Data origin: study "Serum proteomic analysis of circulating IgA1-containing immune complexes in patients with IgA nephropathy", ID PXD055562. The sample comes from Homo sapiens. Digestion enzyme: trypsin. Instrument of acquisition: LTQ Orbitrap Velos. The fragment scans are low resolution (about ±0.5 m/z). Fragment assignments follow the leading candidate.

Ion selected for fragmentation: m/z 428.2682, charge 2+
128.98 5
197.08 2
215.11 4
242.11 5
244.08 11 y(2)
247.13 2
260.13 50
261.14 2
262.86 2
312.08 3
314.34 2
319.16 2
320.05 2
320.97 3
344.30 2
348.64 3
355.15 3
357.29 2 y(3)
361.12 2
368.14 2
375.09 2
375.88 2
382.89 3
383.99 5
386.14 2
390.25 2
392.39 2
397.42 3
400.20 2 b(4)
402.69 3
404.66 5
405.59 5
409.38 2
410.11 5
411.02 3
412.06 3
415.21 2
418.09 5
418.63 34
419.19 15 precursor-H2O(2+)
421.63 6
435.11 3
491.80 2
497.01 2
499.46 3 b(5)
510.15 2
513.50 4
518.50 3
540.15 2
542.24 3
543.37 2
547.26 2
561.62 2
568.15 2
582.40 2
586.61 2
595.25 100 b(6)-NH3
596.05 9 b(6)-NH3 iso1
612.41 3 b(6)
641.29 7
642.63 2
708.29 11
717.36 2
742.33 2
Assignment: QGLTVLPK (prob. 55%)
Observed mass: 854.522 Da